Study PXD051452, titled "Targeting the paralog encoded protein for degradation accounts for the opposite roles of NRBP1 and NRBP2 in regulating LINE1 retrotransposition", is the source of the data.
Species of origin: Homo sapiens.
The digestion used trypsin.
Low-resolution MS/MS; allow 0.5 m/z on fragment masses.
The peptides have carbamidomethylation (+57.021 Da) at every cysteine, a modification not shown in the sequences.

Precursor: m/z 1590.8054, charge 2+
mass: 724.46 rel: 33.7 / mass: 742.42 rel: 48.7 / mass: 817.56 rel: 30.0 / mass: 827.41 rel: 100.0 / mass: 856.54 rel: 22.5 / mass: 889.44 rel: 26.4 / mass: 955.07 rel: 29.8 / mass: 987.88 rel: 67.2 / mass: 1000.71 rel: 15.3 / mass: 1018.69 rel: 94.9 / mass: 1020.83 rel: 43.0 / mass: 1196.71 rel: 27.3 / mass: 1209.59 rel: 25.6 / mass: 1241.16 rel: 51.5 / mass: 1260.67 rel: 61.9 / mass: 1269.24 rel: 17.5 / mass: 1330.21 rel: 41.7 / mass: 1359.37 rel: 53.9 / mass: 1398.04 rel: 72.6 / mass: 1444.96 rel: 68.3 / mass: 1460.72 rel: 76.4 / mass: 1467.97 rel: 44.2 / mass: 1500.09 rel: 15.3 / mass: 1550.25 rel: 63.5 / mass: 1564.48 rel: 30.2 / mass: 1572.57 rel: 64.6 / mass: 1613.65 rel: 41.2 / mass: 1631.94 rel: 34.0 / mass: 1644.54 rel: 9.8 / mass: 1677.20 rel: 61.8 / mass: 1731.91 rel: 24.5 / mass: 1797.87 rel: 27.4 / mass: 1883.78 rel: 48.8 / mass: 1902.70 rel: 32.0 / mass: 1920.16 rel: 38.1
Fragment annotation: y6 (742.42); y7 +M(ox) (889.44); y8 +E (1018.69); y10 +LE (1260.67); y12 +TV (1460.72); y14 +LA (1644.54); b16-H2O (1631.94)
First choice: AVEYLTLSSVASTDVLATVLEEM(ox)PPFPER
How sure: 0.90
PTMs: oxidation on M23 | Elemental formula: C142H226N32O48S | Monoisotopic mass: 3179.5948 Da | Precursor mass error: +0.5 ppm | Species: Homo sapiens | Observed mass: 3179.596 Da | Residues whose order the peaks leave open: A1-V15, L16-A17, T18-V19, L20-E21, P24-R29